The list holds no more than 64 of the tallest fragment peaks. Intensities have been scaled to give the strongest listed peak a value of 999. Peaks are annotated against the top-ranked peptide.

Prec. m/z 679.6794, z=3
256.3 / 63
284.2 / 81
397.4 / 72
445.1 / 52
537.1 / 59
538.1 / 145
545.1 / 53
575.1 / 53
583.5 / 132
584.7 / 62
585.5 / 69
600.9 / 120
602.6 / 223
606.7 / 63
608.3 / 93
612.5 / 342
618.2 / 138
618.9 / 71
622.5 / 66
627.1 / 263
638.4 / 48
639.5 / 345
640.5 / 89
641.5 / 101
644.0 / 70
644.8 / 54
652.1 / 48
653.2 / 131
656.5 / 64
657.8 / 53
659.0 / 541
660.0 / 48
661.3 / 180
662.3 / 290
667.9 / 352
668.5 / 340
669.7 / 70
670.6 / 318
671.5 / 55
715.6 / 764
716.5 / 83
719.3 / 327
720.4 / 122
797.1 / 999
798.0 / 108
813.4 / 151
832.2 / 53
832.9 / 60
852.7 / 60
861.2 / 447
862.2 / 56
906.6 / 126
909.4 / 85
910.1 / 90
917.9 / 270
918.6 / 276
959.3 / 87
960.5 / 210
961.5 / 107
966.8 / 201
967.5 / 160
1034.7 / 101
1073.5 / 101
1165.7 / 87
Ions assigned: 445.1 [b4], 538.1 [y9^2], 545.1 [y4], 602.6 [y10^2], 608.3 [b5], 612.5 [y15^3], 639.5 [b11^2], 641.5 [y16^3], 659.0 [y11^2], 715.6 [y12^2], 797.1 [y13^2], 861.2 [y14^2], 917.9 [y15^2]
Top hit: DSNQYLLESVQQSLERK
ID confidence: confident
Also possible: none
Modified residues: none | Formula: C86H141N25O32 | Bonds covered: 10 of 16 | Neutral mass: 2036.016 Da | Residues the ladder does not order: S9-Q11, Q12-S13, L14-K17

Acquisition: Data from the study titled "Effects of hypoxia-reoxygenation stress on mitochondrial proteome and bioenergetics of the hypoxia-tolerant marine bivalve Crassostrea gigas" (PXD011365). The analysed material came from Magallana gigas. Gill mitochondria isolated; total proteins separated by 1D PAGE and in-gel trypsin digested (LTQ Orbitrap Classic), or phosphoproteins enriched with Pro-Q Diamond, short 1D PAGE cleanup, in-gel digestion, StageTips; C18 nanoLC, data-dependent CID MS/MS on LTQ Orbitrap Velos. The sample: material: gill mitochondria; extract: phosphoprotein-enriched mitochondrial proteins. Enzyme: trypsin. Fragment tolerance: 0.5 m/z.